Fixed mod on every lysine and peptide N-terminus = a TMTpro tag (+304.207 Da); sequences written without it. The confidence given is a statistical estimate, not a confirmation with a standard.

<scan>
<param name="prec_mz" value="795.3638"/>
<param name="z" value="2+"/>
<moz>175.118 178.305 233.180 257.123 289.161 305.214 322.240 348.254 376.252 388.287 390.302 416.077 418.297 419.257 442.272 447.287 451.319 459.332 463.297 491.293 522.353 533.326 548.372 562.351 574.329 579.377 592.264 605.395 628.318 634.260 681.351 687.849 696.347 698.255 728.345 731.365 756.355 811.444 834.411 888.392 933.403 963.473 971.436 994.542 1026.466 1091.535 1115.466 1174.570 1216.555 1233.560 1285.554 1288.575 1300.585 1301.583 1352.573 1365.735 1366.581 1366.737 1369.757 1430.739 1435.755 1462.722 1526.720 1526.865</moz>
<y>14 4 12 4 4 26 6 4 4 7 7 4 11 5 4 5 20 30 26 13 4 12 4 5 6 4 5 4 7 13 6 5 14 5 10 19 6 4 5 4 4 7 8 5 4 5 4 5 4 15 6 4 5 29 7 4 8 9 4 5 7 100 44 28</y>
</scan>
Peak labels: y1 (175.118), y2 (289.161), b1 (491.293), b5 (1026.466), y5-CH4SO (628.318), b4-CH4SO (834.411), a1 (463.297), tag ion (305.214)
Hits:
#1 WMM(+15.99)EQQM(+15.99)NR: 60%
#2 WM(+15.99)MEQQM(+15.99)NR: 30%
The doubt is over which residue is modified.
From protein: Dimethylaniline monooxygenase [N-oxide-forming] 2 (Fmo2, Q8K2I3)
Position in protein: 254-262

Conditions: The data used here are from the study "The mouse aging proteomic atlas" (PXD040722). Taxonomy: Mus musculus. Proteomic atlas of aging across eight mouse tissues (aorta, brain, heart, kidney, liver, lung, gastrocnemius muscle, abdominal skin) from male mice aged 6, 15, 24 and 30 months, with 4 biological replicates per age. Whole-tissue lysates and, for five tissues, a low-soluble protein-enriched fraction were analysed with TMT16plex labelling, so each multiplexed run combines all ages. Recorded for this sample: strain: C57BL/6J; genotype: wild type; mixed in run: ages 6, 15, 24 and 30 months. The protease here was trypsin. The instrument was Orbitrap Fusion Lumos.